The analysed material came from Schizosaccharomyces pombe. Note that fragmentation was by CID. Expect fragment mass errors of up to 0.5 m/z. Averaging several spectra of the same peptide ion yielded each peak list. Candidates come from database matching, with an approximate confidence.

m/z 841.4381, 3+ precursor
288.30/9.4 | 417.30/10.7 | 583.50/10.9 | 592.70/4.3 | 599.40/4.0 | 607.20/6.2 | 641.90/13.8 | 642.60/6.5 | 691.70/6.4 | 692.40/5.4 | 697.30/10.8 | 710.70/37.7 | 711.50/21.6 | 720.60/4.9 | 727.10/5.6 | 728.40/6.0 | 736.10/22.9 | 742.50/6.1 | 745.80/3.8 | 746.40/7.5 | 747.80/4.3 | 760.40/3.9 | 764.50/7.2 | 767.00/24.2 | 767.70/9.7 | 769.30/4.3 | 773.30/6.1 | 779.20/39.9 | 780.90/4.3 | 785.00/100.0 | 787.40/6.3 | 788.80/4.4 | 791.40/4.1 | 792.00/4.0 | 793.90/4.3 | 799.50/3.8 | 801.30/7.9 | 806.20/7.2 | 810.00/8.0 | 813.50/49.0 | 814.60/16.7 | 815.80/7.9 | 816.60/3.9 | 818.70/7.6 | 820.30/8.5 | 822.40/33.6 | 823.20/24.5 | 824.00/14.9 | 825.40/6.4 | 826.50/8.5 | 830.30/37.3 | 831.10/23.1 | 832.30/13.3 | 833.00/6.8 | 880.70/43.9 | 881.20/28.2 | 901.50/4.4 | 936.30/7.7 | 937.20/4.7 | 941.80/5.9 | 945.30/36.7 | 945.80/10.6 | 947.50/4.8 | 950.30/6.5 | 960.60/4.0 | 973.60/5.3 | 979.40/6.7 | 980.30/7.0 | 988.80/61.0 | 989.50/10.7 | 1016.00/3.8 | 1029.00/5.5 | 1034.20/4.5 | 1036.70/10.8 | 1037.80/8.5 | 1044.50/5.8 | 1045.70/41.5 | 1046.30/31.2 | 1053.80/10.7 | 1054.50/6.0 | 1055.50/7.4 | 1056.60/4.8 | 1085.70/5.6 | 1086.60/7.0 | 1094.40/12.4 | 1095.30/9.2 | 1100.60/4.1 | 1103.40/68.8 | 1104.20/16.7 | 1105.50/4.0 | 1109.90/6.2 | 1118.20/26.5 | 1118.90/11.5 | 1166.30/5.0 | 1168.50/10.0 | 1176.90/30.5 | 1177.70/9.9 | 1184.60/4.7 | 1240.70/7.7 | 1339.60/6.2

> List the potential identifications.
GLFDNSEVQIHVQNKPAIDELR [confident]

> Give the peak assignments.
- 288.30: y2
- 417.30: y3
- 641.90: y11²⁺
- 710.70: y12²⁺
- 736.10: y19³⁺
- 767.00: y13²⁺
- 785.00: y20³⁺
- 791.40: b14²⁺
- 813.50: y7
- 814.60: y7+i
- 880.70: y15²⁺
- 945.30: y16²⁺
- 988.80: y17²⁺
- 1036.70: y18-H2O²⁺
- 1045.70: y18²⁺
- 1053.80: b19²⁺
- 1055.50: y9
- 1056.60: y9+i
- 1103.40: y19²⁺ or b10
- 1118.20: b20²⁺
- 1176.90: y20²⁺
- 1240.70: b11
- 1339.60: b12

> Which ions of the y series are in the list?
y2, y3, y7, y9, y11, y12, y13, y15, y16, y17, y18, y19 and y20.